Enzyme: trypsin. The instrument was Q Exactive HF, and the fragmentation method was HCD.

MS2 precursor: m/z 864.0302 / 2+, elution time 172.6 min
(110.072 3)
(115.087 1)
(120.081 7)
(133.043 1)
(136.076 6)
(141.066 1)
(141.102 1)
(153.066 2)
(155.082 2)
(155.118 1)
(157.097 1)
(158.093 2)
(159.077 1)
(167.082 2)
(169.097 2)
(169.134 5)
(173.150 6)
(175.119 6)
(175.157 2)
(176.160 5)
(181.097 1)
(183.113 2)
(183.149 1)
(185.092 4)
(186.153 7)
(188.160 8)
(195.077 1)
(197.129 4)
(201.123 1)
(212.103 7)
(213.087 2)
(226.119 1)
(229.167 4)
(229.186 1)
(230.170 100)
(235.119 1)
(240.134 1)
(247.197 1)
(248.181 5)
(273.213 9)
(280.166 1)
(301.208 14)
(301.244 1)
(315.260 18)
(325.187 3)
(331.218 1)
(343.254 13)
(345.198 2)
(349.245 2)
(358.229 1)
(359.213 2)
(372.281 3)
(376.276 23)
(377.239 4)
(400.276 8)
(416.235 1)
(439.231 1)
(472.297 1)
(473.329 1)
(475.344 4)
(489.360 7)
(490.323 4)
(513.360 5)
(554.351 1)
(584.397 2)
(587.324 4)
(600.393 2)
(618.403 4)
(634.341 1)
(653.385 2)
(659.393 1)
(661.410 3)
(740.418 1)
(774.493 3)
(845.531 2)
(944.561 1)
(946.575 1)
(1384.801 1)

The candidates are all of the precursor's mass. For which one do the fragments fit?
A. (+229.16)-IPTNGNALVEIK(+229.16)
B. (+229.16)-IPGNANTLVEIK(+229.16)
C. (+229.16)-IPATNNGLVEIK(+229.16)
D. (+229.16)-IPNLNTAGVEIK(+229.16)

Best fit: D

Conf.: 99%
Peaks accounted for: whole tag = 230.170 | a1 = 315.260 | internal PNL = 325.187 | b1 = 343.254 | y1 = 376.276 | internal PNLN = 439.231 | y2 = 489.360 | b3 = 554.351 | y3-H2O = 600.393 | y3 = 618.403 | y5 = 774.493 | y6 = 845.531 | y7 = 946.575 | y11 = 1384.801